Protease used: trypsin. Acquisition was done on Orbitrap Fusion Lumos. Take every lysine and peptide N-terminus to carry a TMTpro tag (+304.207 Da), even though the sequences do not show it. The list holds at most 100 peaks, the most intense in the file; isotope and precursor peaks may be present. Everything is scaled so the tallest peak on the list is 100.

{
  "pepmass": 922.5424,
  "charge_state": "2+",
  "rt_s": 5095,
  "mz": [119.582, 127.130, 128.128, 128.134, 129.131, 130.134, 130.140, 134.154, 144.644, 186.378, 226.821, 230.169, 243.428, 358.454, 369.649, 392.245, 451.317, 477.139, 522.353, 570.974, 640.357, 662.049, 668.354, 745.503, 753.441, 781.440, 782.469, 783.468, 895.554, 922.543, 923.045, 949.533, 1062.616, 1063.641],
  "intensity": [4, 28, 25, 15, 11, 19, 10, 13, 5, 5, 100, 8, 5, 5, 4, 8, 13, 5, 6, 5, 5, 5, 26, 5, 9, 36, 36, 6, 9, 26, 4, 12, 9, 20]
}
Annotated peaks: 127.13: reporter, 128.13: reporter, 128.13: reporter, 129.13: reporter, 130.13: reporter, 130.14: reporter, 134.15: reporter, 392.25: b1, 451.32: y1, 522.35: y2, 640.36: a3, 668.35: b3, 753.44: a4, 781.44: b4, 782.47: y4, 783.47: y4 M+1, 895.55: y5, 922.54: precursor²⁺, 923.05: precursor²⁺ M+1, 949.53: b6, 1062.62: b7, 1063.64: y7
Top hit: SFELPALPYAK 99%
Elemental formula: C76[13C]14H140N14[15N]4O22 | Theoretical neutral mass: 1843.0741 Da | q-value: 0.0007 | Order not shown by the fragments: F2-E3, P5-A6, P8-Y9